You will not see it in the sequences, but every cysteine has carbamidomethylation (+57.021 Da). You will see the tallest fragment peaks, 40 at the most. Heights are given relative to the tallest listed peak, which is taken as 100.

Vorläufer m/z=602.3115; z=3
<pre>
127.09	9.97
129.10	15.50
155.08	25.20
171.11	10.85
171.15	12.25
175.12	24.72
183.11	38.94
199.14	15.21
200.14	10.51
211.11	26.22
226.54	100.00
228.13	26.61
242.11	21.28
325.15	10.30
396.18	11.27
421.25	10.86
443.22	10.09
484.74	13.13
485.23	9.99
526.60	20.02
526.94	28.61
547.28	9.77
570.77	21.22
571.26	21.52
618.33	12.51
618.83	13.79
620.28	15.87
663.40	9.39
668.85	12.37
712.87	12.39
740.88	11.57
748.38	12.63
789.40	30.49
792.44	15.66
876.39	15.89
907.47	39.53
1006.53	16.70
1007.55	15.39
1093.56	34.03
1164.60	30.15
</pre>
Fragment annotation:
- y1 +R, 175.12
- y3 +VF, 421.25
- y5 +NK, 663.40
- y6 +E, 792.44
- y7 +D, 907.47
- y8 +V, 1006.53
- y9 +S, 1093.56
- y9^2+, 547.28
- y10 +A, 1164.60
- y11^2+ +A, 618.33
- y12^2+ +T, 668.85
- y14^2+ +GS, 740.88
- y15^2+ +P, 789.40
- y15^3+, 526.60
- b2 +LN, 228.13
- b2-NH3, 211.11
- a2, 200.14
- int PG-CO, 127.09
- int PG, 155.08
- int PGS, 242.11
- y15^3+ isotope, 526.94
- y11^2+ isotope, 618.83
Rank 1: LNPGSTAASVDENKVFR
ID confidence: 0.99
Formula: C77H125N23O27 | Calculated mass: 1803.9115 Da | Mass error: +0.6 ppm | Bonds covered: 12 of 16 | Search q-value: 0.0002 | Measured neutral mass: 1803.913 Da

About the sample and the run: Sample: Fomitopsis pinicola. Digestion of the proteins employed trypsin. Mass spectrometer: Orbitrap Exploris 480.